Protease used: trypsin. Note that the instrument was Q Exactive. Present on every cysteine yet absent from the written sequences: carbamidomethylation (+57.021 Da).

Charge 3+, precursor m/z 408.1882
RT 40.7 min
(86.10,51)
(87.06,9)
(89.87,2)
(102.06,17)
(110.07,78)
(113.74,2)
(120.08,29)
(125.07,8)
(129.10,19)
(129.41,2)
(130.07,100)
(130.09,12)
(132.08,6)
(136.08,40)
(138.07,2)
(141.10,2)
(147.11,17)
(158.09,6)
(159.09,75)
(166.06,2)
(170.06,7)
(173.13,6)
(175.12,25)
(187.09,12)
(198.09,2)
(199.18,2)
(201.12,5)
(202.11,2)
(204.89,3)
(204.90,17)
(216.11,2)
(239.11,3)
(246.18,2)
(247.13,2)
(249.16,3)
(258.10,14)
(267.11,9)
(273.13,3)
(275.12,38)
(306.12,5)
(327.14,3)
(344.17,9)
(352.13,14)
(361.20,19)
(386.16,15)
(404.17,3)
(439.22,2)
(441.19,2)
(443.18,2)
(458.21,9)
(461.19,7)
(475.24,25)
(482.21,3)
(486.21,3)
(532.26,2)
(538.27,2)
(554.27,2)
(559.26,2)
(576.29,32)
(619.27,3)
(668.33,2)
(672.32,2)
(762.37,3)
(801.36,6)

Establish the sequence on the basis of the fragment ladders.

Neutral precursor mass: 1221.543 Da, from m/z 408.1882 at charge 3+.

Reading from the C-terminal end, the y series starts at water plus a proton (19.018):
y1 175.12: +156.10 = R
y2 361.20: +186.08 = W
y3 475.24: +114.04 = N
y4 576.29: +101.05 = T
y5 762.37: +186.08 = W
From the end of the y ladder to the whole peptide (MH+): 460.18 = a stretch that the mass alone does not identify

With a proton (1.007) as the starting point, the b ladder from the N-terminus reads:
b2 275.12: +274.11 = tentatively H + H
b3 404.17: +129.05 = E
b4 461.19: +57.02 = G

Together the steps give [274.11]EGWTNWR, with each open stretch written as its mass.

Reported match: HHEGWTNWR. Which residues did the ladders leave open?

The gap of 274.11 is HH, calculated 274.118.
Total: 1221.543 Da calculated, 1221.543 Da from the precursor.

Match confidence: very strong
Annotated peaks:
- 87.06: immonium N
- 102.06: immonium E
- 110.07: immonium H
- 138.07: b2++
- 158.09: y1-NH3
- 159.09: immonium W
- 175.12: y1
- 239.11: int(HE-CO)
- 247.13: a2
- 267.11: int(HE)
- 275.12: b2
- 344.17: y2-NH3
- 361.20: y2
- 386.16: b3-H2O
- 404.17: b3
- 443.18: b4-H2O
- 458.21: y3-NH3
- 461.19: b4
- 475.24: y3
- 559.26: y4-NH3
- 576.29: y4
- 762.37: y5